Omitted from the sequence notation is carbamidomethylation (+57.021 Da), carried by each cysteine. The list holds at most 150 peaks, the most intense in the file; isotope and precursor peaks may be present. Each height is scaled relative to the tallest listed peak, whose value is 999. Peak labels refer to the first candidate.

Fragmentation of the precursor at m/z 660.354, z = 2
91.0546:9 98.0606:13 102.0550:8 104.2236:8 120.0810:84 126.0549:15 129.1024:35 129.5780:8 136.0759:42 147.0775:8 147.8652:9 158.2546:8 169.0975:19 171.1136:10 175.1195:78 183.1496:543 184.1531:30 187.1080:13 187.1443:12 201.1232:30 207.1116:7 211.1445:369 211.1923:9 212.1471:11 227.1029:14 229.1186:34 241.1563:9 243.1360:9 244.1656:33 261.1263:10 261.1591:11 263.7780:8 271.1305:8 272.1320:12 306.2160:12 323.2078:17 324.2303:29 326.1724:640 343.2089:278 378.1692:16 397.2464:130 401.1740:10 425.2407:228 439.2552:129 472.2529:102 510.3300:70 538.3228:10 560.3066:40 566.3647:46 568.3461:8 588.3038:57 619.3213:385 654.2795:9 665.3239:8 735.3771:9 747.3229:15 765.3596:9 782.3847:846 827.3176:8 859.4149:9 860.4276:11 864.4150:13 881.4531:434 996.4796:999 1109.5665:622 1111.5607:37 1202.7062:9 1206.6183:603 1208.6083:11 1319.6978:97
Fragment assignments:
175.1195  y1 +R
343.2089  y3 +PA
472.2529  y4 +E
619.3213  y5 +F
782.3847  y6 +Y
881.4531  y7 +V
996.4796  y8 +D
1109.5665  y9 +L
1206.6183  y10 +P
211.1445  b2 +IP
324.2303  b3 +L
439.2552  b4 +D
538.3228  b5 +V
765.3596  y6-NH3
306.2160  b3-H2O
183.1496  a2
510.3300  a5
1319.6978  prec
169.0975  internal PA
201.1232  internal LD-CO
227.1029  internal EP
229.1186  internal LD
326.1724  internal PLD
378.1692  internal DVY
425.2407  internal PLDV
588.3038  internal PLDVY
735.3771  internal PLDVYF
102.0550  Imm-E
120.0810  Imm-F
136.0759  Imm-Y
184.1531  a2 iso1
212.1471  b2 iso1
Candidates:
1) IPLDVYFEPAR - high
Formula: C63H94N14O17; Intensity explained: 91%; Cleavages seen: 9 of 10; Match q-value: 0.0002; Precursor neutral mass: 1318.693 Da

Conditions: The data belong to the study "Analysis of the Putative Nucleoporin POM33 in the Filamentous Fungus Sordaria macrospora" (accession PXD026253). Sample: Sordaria macrospora. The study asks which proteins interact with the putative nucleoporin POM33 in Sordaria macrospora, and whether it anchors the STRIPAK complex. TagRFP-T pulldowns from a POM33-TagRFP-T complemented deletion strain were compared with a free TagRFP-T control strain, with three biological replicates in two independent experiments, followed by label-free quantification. Sample conditions: material: mycelium; medium: biomalt maize medium (BMM), liquid; time: 3 days growth; extract: anti-TagRFP-T pulldown, in-gel tryptic digest. Proteolysis: trypsin. The instrument in this experiment was Q Exactive HF. These are deconvoluted peaks, so an ion of higher charge, the precursor included, can appear at its 1+ m/z.